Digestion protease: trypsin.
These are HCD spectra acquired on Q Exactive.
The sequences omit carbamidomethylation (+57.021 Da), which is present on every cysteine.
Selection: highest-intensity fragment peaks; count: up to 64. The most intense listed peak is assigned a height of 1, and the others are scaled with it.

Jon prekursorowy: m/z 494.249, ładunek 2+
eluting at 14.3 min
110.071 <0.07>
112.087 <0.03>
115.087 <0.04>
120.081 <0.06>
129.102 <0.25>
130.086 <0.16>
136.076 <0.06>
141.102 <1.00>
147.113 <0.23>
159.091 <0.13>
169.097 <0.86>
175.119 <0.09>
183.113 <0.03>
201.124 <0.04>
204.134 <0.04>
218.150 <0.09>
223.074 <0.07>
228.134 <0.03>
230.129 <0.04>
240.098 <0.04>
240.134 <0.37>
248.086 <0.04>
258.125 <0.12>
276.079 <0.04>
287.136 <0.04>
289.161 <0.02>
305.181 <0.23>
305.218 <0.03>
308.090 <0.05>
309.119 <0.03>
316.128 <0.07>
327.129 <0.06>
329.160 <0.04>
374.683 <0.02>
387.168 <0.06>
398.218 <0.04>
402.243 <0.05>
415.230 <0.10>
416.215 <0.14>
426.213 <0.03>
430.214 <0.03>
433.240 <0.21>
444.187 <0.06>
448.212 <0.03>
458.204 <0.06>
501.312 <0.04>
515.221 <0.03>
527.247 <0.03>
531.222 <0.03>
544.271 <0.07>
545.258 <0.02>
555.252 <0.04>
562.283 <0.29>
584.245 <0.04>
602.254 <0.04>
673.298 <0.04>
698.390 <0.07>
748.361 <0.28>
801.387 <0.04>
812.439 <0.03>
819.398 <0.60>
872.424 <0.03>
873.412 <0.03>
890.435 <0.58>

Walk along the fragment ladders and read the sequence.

Neutral mass 986.483 Da (precursor m/z 494.249, 2+).

y-ion series, C-terminus onward, starting at 19.018 (water plus a proton):
y1 147.113: +128.095 = K
y2 218.150: +71.037 = A
y3 305.181: +87.031 = S
y4 433.240: +128.059 = Q
y5 562.283: +129.043 = E
y6 748.361: +186.078 = W
y7 819.398: +71.037 = A
y8 890.435: +71.037 = A
What is left from the last y ion to MH+: 97.06 = P

b series, read from the N-terminus, beginning at a proton (1.007):
b2 169.097: +168.090 = a gap consistent with A + P
b3 240.134: +71.037 = A
b4 426.213: +186.079 = W
b5 555.252: +129.039 = E

The spectrum is assigned to PAAWEQSAK, calculated mass 986.482 Da.

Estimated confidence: 0.99
Peak annotations: y1-H2O at 129.102 | y1-NH3 at 130.086 | a2 at 141.102 | y1 at 147.113 | imm. W at 159.091 | b2 at 169.097 | y2-NH3 at 201.124 | y2 at 218.150 | internal-AW-CO at 230.129 | b3 at 240.134 | internal-AW at 258.125 | internal-QSA at 287.136 | y3 at 305.181 | internal-WE at 316.128 | internal-AAW at 329.160 | y6(2+) at 374.683 | internal-AWE at 387.168 | a4 at 398.218 | y4-H2O at 415.230 | y4-NH3 at 416.215 | b4 at 426.213 | y4 at 433.240 | internal-WEQ at 444.187 | internal-AAWE at 458.204 | internal-AWEQ at 515.221 | internal-WEQS at 531.222 | y5-H2O at 544.271 | y5-NH3 at 545.258 | b5 at 555.252 | y5 at 562.283 | y6 at 748.361 | y7-H2O at 801.387 | y7 at 819.398 | y8-H2O at 872.424 | y8-NH3 at 873.412 | y8 at 890.435